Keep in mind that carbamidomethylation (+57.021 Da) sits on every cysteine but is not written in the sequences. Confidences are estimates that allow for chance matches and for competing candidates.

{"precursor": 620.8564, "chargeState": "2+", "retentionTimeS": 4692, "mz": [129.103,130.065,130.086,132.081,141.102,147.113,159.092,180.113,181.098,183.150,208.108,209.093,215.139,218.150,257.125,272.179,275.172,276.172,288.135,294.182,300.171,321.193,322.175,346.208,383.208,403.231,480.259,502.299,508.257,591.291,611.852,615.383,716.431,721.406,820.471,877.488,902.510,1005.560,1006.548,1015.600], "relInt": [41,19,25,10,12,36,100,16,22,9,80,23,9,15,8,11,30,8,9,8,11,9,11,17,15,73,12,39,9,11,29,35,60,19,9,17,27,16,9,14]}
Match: QPIWTLVGAGAK
Assignment confidence: near certain, 99%
Also possible: none close
Mods: none; Formula: C58H93N15O15; Calculated monoisotopic mass: 1239.6976 Da; Precursor error: +0.6 ppm; Share of listed intensity explained: 84%; Bond coverage: 10 of 11; Species: Homo sapiens; Measured neutral mass: 1239.698 Da; Order not fixed by the main ion series: Q1-P2
What each peak is:
129.103: y1-H2O
130.086: y1-NH3
147.113: y1
159.092: imm W
208.108: b2-H2O
209.093: b2-NH3
215.139: internal-TL
218.150: y2
257.125: internal-GAGA
272.179: internal-IW-CO
275.172: y3
288.135: internal-WT
300.171: internal-IW
321.193: b3-H2O
322.175: b3-NH3
346.208: y4
403.231: y5
502.299: y6
508.257: b4-NH3
611.852: parent-H2O(2+)
615.383: y7
716.431: y8
721.406: b6-H2O
820.471: b7-H2O
877.488: b8-H2O
902.510: y9
1005.560: b10-H2O
1015.600: y10

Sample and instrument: The sample was prepared from Homo sapiens. Sample details: material: primary macrophages; treatment: uninfected; time: 6 h; extract: phosphopeptide enrichment (iron affinity); method: Q Exactive positive DDA top10 HCD, 110 min gradient. Dissociation method: HCD.